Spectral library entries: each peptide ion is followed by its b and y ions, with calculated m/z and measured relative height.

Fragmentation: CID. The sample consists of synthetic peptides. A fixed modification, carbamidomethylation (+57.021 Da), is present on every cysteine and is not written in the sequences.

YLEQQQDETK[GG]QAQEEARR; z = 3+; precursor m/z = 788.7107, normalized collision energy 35
-----
277.155 / 12 b2
330.675 / 1 y5++
394.704 / 2 y6++
402.257 / 2 y3
406.197 / 7 b3
430.223 / 5 y7++
494.252 / 8 y8++
531.300 / 2 y4
534.256 / 6 b4
615.321 / 7 y9++
660.342 / 1 y5
662.314 / 6 b5
665.845 / 21 y10++
730.366 / 52 y11++
753.347 / 2 b11++
851.909 / 78 y13++
859.438 / 1 y7
905.400 / 3 b7
915.938 / 77 y14++
979.967 / 89 y15++
981.937 / 1 b15++
987.497 / 2 y8
1034.443 / 1 b8
1044.489 / 100 y16++
1095.506 / 2 b17++
1101.031 / 9 y17++
-----

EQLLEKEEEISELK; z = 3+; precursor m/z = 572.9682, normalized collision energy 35
-----
258.108 / 5 b2
260.197 / 6 y2
295.181 / 2 y5++
359.703 / 4 y6++
371.193 / 4 b3
389.239 / 5 y3
424.224 / 3 y7++
476.271 / 25 y4
484.277 / 2 b4
488.745 / 5 y8++
500.253 / 3 b8++
552.793 / 100 y9++
564.775 / 18 b9++
589.356 / 20 y5
613.319 / 1 b5
617.314 / 96 y10++
621.317 / 1 b10++
664.833 / 2 b11++
673.856 / 56 y11++
718.398 / 19 y6
729.354 / 2 b12++
730.398 / 45 y12++
741.414 / 1 b6
785.896 / 2 b13++
794.427 / 1 y13++
847.441 / 5 y7
-----

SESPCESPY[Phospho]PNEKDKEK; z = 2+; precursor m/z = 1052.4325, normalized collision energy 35
-----
404.250 / 17 y3
494.259 / 1 y8++
519.277 / 5 y4
561.197 / 7 b5
615.774 / 1 y9++
647.372 / 13 y5
690.240 / 15 b6
707.816 / 9 y11++
772.337 / 5 y12++
776.415 / 7 y6
777.272 / 12 b7
852.353 / 84 y13++
874.325 / 4 b8
890.458 / 4 y7
900.879 / 100 y14++
914.858 / 11 b15++
944.395 / 85 y15++
979.380 / 29 b16++
987.511 / 54 y8
1117.354 / 15 b9
1214.407 / 3 b10
1230.540 / 16 y9
1327.593 / 52 y10
1328.450 / 26 b11
1414.625 / 45 y11
1457.493 / 3 b12
1543.668 / 3 y12
1585.588 / 7 b13
1700.615 / 7 b14
1703.698 / 2 y13
-----

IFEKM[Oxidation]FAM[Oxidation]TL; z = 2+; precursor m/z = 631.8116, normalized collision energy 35
-----
233.150 / 53 y2
261.160 / 29 b2
380.185 / 20 y3
390.202 / 13 b3
442.223 / 2 b7++
451.222 / 13 y4
501.735 / 13 y8++
515.740 / 60 b8++
518.297 / 9 b4
566.264 / 100 b9++
575.270 / 36 y9++
598.291 / 7 y5
665.333 / 9 b5
745.326 / 7 y6
812.401 / 42 b6
873.421 / 24 y7
883.438 / 65 b7
1002.463 / 51 y8
1030.474 / 69 b8
1131.521 / 7 b9
1149.532 / 4 y9
-----

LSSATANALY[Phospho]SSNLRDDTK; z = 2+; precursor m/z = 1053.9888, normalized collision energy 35
-----
363.187 / 3 y3
460.240 / 2 b5
478.214 / 3 y4
531.277 / 3 b6
634.315 / 12 y5
645.320 / 2 b7
696.314 / 3 y11++
716.357 / 6 b8
731.832 / 3 y12++
747.400 / 8 y6
788.854 / 5 y13++
815.385 / 2 b15++
824.372 / 12 y14++
829.441 / 5 b9
861.442 / 10 y7
872.899 / 3 b16++
874.896 / 20 y15++
910.415 / 10 y16++
930.412 / 21 b17++
948.474 / 18 y8
953.931 / 34 y17++
980.936 / 11 b18++
997.447 / 7 y18++
1035.506 / 100 y9
1072.471 / 4 b10
1159.503 / 2 b11
1278.536 / 38 y10
1360.578 / 4 b13
1391.620 / 21 y11
1462.657 / 16 y12
1473.662 / 3 b14
1576.700 / 16 y13
1629.763 / 7 b15
1647.737 / 4 y14
1744.790 / 9 b16
1748.785 / 4 y15
1859.817 / 40 b17
1960.865 / 1 b18
-----

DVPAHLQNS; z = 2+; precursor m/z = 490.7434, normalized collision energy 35
-----
215.103 / 13 b2
220.093 / 5 y2
383.696 / 100 y7++
433.230 / 1 y8++
438.222 / 14 b8++
461.235 / 1 y4
520.251 / 1 b5
633.336 / 2 b6
761.394 / 11 b7
766.384 / 43 y7
-----